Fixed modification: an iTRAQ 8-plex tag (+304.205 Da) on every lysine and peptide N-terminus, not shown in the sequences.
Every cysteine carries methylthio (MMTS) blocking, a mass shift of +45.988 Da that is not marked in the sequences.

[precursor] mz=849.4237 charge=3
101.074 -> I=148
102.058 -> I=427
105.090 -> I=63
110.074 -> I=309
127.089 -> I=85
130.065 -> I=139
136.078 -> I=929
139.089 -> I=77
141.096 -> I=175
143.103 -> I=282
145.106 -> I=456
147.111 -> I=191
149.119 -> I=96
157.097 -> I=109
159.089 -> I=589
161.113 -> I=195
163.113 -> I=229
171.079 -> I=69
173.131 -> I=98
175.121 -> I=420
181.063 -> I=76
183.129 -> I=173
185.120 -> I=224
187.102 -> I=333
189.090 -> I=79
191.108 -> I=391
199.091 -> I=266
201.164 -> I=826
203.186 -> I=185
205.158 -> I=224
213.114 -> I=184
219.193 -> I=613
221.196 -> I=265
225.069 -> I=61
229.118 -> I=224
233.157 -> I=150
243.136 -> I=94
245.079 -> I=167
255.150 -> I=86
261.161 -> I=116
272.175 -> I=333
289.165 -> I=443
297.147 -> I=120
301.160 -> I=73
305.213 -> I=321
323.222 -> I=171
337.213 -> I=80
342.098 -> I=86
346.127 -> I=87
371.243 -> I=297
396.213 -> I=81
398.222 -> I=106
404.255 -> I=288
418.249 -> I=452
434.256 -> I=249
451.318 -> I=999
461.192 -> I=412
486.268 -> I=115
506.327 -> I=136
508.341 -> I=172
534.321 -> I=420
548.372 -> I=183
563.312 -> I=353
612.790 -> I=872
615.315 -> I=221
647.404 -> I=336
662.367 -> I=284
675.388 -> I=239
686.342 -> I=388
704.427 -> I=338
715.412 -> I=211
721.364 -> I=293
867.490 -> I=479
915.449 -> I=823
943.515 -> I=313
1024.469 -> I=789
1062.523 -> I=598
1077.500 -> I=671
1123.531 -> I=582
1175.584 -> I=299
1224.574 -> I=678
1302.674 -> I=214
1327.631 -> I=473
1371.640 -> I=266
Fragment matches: 175.12 y1 +R | 272.18 y2 +P | 371.24 y3 +V | 486.27 y4 +D | 615.32 y5 +E | 686.34 y6 +A | 915.45 y9 +GAT | 1062.52 y10 +F | 1175.58 y11 +L | 434.26 b1 +E | 662.37 b3 +EV | 1077.50 b7 | 1224.57 b8 +F | 1371.64 b9 +F | 255.15 y2-17 | 305.21 cleaved tag
Interpretation: EEVGEDNFFLFGATAEDVPR
Confidence in the match: fairly confident, 90%
PTMs: only the fixed ones
Molecular formula: C107[13C]7H168N27[15N]O38
Calculated monoisotopic mass: 2545.2280 Da
Precursor mass error: +8.4 ppm
Intensity explained: 24%
Backbone bonds with an ion: 13 of 19
Order not fixed by the main ion series: E2-V3, G4-N7, G12-T14

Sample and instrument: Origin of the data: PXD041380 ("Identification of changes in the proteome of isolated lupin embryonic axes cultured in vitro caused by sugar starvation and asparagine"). Species listed for the study: Lupinus albus and Lupinus mutabilis. The sample: material: embryonic axes; time: 96 h in vitro culture; medium: Heller medium. Digestion: trypsin. Instrument: Q Exactive.